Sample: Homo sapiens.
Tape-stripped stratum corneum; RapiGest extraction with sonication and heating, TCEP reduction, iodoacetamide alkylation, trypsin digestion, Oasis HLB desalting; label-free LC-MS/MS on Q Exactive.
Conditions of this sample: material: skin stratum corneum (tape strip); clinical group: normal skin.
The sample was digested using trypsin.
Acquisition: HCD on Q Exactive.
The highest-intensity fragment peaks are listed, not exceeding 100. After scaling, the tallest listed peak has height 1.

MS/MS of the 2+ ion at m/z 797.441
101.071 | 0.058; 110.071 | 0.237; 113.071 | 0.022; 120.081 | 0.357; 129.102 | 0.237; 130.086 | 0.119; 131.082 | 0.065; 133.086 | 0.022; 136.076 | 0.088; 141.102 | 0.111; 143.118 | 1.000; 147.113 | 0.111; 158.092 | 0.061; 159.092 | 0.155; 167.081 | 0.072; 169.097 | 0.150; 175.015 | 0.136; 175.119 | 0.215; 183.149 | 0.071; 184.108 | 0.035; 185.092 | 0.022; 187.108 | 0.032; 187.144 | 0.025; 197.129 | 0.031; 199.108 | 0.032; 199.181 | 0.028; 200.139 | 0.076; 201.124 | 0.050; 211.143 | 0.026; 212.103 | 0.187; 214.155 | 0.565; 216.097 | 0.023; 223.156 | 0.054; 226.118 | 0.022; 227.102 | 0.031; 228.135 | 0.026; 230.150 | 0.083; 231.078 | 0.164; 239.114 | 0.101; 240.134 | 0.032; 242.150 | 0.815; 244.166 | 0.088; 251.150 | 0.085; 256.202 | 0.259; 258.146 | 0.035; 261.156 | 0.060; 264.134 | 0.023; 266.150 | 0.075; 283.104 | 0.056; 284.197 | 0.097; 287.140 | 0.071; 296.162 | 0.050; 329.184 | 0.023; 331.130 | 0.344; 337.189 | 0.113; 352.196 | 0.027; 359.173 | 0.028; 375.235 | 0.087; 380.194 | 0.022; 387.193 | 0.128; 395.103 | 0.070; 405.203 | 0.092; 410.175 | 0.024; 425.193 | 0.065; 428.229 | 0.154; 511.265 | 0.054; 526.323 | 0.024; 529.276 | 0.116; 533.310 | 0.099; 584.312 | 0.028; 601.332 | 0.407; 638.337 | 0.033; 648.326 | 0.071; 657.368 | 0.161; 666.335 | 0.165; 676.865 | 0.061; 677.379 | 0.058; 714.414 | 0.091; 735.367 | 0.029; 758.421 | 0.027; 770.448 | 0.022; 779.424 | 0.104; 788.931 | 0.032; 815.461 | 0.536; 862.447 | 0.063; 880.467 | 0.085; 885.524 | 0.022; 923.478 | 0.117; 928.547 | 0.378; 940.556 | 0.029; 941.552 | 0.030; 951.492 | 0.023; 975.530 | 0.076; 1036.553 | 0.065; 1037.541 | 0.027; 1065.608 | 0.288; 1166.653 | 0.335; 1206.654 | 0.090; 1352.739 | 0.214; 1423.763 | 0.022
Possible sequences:
* [Carbamidomethyl]-IAWTHITIPESLR, probability 0.80
Annotation: 143.12 is a1 | 242.15 is b2 | 214.16 is a2 | 815.46 is y7 | 601.33 is y5 | 928.55 is y8 | 1166.65 is y10 | 1065.61 is y9 | 110.07 is imm H | 175.12 is y1 | 1352.74 is y11 | 666.34 is b5 | 159.09 is imm W | 428.23 is b3 | 529.28 is b4 | 779.42 is b6 | 239.11 is internal TH | 533.31 is y9++ | 714.41 is y6 | 375.24 is y3 | 251.15 is internal HI | 880.47 is b7 | 183.15 is internal IP-CO | 648.33 is b5-H2O | 425.19 is internal WTH | 676.87 is y11++ | 158.09 is y1-NH3 | 511.27 is b4-H2O | 223.16 is internal HI-CO | 201.12 is internal SL | 638.34 is a5 | 199.11 is internal PE-CO | 788.93 is precursor-NH3++ | 227.10 is internal PE | 359.17 is internal AWT | 352.20 is internal THI | 211.14 is internal IP | 1423.76 is y12